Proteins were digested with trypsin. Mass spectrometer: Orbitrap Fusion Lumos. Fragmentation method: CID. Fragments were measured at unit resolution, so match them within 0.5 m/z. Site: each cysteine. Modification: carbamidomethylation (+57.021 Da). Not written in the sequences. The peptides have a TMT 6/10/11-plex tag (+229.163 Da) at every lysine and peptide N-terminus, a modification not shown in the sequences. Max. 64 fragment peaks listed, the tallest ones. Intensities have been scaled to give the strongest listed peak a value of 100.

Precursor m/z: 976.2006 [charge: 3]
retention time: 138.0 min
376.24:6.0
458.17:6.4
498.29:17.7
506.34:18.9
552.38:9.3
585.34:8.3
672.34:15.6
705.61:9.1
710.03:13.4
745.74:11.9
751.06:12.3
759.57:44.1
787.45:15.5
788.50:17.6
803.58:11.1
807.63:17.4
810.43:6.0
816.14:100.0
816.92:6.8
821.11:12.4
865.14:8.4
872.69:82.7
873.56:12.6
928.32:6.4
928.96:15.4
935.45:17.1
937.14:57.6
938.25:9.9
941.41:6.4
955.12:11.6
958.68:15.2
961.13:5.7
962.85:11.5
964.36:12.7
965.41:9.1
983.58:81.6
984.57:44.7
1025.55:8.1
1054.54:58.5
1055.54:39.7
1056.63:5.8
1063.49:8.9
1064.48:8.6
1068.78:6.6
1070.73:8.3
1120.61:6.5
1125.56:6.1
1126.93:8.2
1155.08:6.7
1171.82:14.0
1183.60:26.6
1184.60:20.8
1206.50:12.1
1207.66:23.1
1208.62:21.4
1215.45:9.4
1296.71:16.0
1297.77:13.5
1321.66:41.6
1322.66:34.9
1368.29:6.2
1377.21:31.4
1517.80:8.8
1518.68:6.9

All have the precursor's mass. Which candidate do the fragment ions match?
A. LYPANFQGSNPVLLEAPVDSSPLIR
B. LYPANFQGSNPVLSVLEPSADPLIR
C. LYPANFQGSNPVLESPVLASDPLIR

LYPANFQGSNPVLLEAPVDSSPLIR, choice A. b and y ions matched in the spectrum: 19 for A, 13 for B and 14 for C.

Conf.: 99%
Fragment matches: y4 at 498.29, b2 at 506.34, y5 at 585.34, y6 at 672.34, y13(2+) at 705.61, b11(2+) at 710.03, b12(2+) at 759.57, y7 at 787.45, b5 at 788.50, y15(2+) at 803.58, b13(2+) at 816.14, b14(2+) at 872.69, b6 at 935.45, b15(2+) at 937.14, y9 at 983.58, y9 isotope at 984.57, y10 at 1054.54, y10 isotope at 1055.54, b7 at 1063.49, b18(2+) at 1070.73, b8 at 1120.61, y21(2+) at 1126.93, b20(2+) at 1171.82, y11 at 1183.60, y11 isotope at 1184.60, b9 at 1207.66, b9 isotope at 1208.62, b21(2+) at 1215.45, y12 at 1296.71, y12 isotope at 1297.77, b10 at 1321.66, b10 isotope at 1322.66, b24(2+) at 1377.21, b12 at 1517.80, b12 isotope at 1518.68